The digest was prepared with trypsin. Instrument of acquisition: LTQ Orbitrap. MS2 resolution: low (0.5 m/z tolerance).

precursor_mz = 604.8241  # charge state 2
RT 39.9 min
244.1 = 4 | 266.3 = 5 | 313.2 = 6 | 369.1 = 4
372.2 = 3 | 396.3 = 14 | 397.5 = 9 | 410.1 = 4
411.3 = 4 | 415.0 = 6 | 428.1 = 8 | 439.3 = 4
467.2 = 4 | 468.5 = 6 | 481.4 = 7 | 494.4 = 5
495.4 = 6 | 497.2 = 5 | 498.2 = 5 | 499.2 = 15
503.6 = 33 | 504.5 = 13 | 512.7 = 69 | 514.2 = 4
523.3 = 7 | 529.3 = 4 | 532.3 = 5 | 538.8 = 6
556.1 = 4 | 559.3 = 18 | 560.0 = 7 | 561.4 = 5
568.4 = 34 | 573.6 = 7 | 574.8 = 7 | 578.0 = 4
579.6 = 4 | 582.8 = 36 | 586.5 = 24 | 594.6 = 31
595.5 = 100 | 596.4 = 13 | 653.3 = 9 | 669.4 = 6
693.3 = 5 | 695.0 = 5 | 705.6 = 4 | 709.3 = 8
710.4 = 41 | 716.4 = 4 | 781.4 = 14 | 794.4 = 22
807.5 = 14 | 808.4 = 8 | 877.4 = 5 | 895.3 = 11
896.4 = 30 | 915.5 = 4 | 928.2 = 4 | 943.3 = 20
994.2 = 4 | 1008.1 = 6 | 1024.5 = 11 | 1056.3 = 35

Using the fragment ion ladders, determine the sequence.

The neutral mass is 1207.634 Da for the 2+ precursor at m/z 604.8241.

y ladder, read from the C-terminal end, beginning with water plus a proton (19.018):
y2 266.3: +247.3 = a gap (could be C(+57.02) + S, in either order)
y 653.3: +387.0 = unidentified residues
y 710.4: +57.1 = G
y 781.4: +71.0 = A
y 896.4: +115.0 = D
y 1024.5: +128.1 = K/Q
Beyond the last y ion, up to the whole peptide (MH+): 184.1 = a gap (could be A + L/I, or P + S, in either order)

b series | from N-terminus | start H+ (1.007):
b 313.2: +312.2 = a gap consistent with R + R
b 428.1: +114.9 = D
b 499.2: +71.1 = A
b 556.1: +56.9 = G
b 716.4: +160.3 = C(+57.02)
b 943.3: +226.9 = a gap (could be A + R, or K/Q + V, or L/I + N, in either order)
b 1056.3: +113.0 = L/I
Final b -> MH+ less water: 134.3 = unidentified residues

Together the steps give [184.1 Da](K/Q)DAGC(cam)[226.9 Da]L[134.3 Da], with each open stretch written as its mass. L is written for L/I.

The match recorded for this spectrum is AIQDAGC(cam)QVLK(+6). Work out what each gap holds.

AI weighs 184.121, for the gap of 184.1.
QV weighs 227.127, for the gap of 226.9.
K(+6) weighs 134.115, for the gap of 134.3.
Whole peptide: calculated 1207.633 Da, measured 1207.634.

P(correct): 0.99
Interpreted peaks: 266.3 [y2 +LK(+6)] | 653.3 [y5 +C(cam)QV] | 710.4 [y6 +G] | 781.4 [y7 +A] | 896.4 [y8 +D] | 1024.5 [y9 +Q] | 512.7 [y9 2+] | 313.2 [b3 +AIQ] | 428.1 [b4 +D] | 499.2 [b5 +A] | 556.1 [b6 +G] | 716.4 [b7 +C(cam)] | 943.3 [b9 +QV] | 1056.3 [b10 +L] | 693.3 [y6-NH3] | 503.6 [y9-H2O 2+] | 410.1 [b4-H2O] | 595.5 [prec-H2O 2+]